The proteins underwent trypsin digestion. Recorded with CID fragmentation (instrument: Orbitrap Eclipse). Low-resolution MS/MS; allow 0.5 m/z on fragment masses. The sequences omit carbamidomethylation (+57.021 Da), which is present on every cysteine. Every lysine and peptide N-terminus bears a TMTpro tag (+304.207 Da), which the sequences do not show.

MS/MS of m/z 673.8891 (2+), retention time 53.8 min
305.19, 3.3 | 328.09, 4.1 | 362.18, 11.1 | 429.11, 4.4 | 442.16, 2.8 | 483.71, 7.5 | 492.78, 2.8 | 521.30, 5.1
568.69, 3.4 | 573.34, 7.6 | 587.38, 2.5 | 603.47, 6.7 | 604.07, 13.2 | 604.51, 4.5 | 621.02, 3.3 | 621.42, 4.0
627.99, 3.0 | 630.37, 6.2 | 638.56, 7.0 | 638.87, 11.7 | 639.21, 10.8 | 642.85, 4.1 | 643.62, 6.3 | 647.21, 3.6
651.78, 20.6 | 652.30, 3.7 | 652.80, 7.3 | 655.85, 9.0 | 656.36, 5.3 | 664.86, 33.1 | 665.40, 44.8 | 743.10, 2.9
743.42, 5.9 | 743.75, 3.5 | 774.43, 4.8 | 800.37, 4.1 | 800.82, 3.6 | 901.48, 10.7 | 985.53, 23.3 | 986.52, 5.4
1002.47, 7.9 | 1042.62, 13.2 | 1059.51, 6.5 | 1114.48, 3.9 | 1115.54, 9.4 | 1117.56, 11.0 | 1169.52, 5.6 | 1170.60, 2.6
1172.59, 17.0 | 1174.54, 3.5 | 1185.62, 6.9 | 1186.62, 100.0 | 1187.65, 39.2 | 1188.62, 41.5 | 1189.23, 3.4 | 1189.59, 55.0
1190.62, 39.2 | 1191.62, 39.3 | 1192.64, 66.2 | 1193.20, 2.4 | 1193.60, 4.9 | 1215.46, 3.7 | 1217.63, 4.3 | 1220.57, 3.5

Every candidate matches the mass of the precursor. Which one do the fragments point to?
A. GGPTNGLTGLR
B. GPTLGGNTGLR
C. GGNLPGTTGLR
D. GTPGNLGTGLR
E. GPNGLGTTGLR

Answer: E (GPNGLGTTGLR).

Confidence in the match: 99%
Assigned peaks:
328.09	y3-NH3
362.18	b1
429.11	y4-NH3
573.34	b3
630.37	b4
664.86	prec-H2O++
743.42	b5
774.43	y8
800.37	b6
901.48	b7
985.53	y10
986.52	y10 M+1
1002.47	b8
1042.62	b9-NH3
1059.51	b9
1172.59	b10